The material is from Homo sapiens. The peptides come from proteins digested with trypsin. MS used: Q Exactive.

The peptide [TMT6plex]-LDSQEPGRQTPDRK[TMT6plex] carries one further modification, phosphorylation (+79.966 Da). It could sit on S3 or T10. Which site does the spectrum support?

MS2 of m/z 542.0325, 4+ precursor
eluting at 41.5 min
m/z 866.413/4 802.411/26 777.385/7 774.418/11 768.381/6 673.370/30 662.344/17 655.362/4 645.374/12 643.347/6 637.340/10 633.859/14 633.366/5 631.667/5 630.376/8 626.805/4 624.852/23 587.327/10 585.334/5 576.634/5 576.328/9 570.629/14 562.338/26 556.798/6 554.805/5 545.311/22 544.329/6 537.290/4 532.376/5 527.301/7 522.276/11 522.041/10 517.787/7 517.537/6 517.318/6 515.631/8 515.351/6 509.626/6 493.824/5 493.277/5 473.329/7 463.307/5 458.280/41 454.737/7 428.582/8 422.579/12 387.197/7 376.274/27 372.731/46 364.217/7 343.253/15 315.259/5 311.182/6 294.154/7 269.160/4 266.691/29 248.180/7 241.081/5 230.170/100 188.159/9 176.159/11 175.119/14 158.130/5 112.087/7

Ion evidence (b3 at 545.311, b4 at 673.370 and b5 at 802.411) fits T10, not S3. The modification is on T10: [TMT6plex]-LDSQEPGRQT[Phospho]PDRK[TMT6plex].

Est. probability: 99%
Fragment ions:
mz,ion
376.27,y1
532.38,y2
266.69,y2++
372.73,y4++
343.25,b1
458.28,b2
545.31,b3
673.37,b4
802.41,b5
556.80,b8++
515.35,y2-NH3
630.38,y3-NH3
364.22,y4-NH3++
633.37,y9-H3PO4++
527.30,b3-H2O
655.36,b4-H2O
662.34,b10-H3PO4++
768.38,b12-H3PO4++
315.26,a1
517.32,a3
645.37,a4
774.42,a5
517.54,precursor-H3PO4++++
311.18,int. PGR
112.09,imm. R-NH3
230.17,cleaved tag
517.79,precursor-H3PO4++++ iso1